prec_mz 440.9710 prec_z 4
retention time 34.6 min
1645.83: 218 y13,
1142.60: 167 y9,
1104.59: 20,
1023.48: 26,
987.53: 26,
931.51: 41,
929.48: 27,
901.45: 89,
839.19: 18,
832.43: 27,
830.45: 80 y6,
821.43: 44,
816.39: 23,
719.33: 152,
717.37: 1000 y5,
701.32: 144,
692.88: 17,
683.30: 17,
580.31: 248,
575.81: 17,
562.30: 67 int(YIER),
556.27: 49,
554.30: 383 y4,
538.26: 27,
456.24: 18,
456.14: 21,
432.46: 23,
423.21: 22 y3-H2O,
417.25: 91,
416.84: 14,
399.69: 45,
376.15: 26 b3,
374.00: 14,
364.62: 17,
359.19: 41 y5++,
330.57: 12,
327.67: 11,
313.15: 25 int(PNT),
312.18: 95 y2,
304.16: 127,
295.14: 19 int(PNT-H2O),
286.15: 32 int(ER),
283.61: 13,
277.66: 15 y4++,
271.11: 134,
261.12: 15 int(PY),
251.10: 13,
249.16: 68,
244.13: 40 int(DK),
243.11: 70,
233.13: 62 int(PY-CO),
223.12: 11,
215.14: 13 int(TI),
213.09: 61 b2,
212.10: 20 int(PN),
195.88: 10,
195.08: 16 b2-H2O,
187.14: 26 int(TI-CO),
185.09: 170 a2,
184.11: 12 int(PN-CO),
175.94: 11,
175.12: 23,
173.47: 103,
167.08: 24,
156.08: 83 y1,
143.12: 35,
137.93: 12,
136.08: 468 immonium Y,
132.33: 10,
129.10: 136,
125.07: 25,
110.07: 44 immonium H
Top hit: DPYDKPNTIYIERH [0.99]
Modifications: none; Calculated mass: 1759.8529 Da; Share of listed intensity explained: 60%; Bond coverage: 9 of 13; Source protein: Sortilin-related receptor (SORL1, Q92673); Position in protein: 256-269; Taxon: Homo sapiens; Neutral mass: 1759.855 Da; Order taken from the database: D4-K5, P6-T8, I11-E12

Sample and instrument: Source species: Homo sapiens. Recorded for this sample: material: B lymphoblastoid cells (EBV-transformed), HLA-DQ8 immunopurified peptides; extract: anti-HLA-DQ immunoaffinity, acid elution. Which protease was used? None; the peptides were measured undigested. What were the spectra measured on? Orbitrap Fusion.